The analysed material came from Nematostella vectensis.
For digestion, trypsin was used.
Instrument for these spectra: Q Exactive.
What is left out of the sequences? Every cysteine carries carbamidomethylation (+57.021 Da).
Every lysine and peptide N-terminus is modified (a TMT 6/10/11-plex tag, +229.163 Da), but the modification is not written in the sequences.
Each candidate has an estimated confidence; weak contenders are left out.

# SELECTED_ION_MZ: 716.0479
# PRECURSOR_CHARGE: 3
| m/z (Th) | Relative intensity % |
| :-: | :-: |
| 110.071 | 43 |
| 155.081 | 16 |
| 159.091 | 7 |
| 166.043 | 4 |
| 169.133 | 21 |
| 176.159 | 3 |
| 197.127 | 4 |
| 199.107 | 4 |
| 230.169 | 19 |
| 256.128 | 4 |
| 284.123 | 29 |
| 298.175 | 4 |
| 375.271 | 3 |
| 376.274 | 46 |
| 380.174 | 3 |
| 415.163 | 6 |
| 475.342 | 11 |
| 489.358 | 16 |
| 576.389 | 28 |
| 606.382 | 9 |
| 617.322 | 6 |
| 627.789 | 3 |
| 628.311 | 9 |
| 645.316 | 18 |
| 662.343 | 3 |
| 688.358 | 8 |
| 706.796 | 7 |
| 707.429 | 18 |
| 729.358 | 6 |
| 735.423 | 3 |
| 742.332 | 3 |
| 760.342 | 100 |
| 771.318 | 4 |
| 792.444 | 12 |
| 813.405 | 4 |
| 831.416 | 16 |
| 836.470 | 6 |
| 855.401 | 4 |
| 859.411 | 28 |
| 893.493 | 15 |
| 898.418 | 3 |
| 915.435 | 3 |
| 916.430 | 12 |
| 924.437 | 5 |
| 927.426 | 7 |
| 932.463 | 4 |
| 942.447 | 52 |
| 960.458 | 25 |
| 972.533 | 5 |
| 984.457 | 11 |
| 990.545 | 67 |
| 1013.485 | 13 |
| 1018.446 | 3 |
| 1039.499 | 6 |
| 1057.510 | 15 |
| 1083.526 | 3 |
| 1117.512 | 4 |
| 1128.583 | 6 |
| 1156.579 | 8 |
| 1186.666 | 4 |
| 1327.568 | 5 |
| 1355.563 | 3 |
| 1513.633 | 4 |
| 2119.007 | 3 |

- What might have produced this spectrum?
  YDHDVTPVPGEMSLK [firm, 99%]

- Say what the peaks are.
  376.274 y1+ +K, 489.358 y2+ +L, 576.389 y3+ +S, 707.429 y4+ +M, 836.470 y5+ +E, 893.493 y6+ +G, 990.545 y7+ +P, 1186.666 y9+ +PV, 645.316 b3+ +YDH, 760.342 b4+ +D, 859.411 b5+ +V, 960.458 b6+ +T, 1057.510 b7+ +P, 1156.579 b8+ +V, 972.533 y7-H2O+, 742.332 b4-H2O+, 942.447 b6-H2O+, 1039.499 b7-H2O+, 617.322 a3+, 831.416 a5+, 932.463 a6+, 1128.583 a8+, 155.081 int(PG), 169.133 int(PV-CO), 197.127 int(PV), 199.107 int(TP), 284.123 int(PGE), 298.175 int(VTP), 415.163 int(PGEM), 110.071 imm. H, 230.169 intact tag

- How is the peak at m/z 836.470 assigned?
  Peak at m/z 836.470, assigned y5+: the last 5 residues (EMSLK), charge 1+.

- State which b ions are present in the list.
  b3, b4, b5, b6, b7 and b8.

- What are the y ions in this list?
  y1, y2, y3, y4, y5, y6, y7 and y9.